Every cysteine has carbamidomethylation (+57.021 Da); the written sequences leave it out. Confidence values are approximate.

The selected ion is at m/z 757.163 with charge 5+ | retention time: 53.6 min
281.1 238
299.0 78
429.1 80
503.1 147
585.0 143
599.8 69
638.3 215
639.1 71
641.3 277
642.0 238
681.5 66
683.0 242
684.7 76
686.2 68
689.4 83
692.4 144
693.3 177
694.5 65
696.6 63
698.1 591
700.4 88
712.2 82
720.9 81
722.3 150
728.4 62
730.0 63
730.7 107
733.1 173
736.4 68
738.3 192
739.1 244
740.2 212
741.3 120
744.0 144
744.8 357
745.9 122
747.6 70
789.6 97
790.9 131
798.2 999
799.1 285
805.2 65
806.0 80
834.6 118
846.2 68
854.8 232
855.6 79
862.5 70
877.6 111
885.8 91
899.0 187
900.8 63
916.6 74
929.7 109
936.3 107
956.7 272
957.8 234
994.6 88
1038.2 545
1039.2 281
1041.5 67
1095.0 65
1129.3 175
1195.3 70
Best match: CCTKPESERM[Oxidation]PCTE[Methyl]DYLSLILNRLCVLHEK
Probability correct: 10%
Lower-ranked matches: CCTKPESE[Methyl]RM[Oxidation]PCTEDYLSLILNRLCVLHEK (10%); CCTKPE[Methyl]SERM[Oxidation]PCTEDYLSLILNRLCVLHEK (5%); CCTKPESERM[Oxidation]PCTED[Methyl]YLSLILNRLCVLHEK (5%)
Peak assignments (top candidate): 585.0 y9 2+, 638.3 b15 3+, 692.4 b16 3+, 698.1 y11 2+, 798.2 y13 2+, 834.6 b20 3+, 899.0 b14 2+, 936.3 y15 2+, 956.7 b15 2+, 1038.2 b16 2+

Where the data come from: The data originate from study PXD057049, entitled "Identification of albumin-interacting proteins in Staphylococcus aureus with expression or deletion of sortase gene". Material from Staphylococcus aureus was analysed. Sample details: genotype: wild type; treatment: albumin bait; extract: albumin pull-down. Protease for the digest: trypsin. MS instrument: LTQ Orbitrap Elite | fragmentation: CID. Fragment tolerance: 0.5 m/z.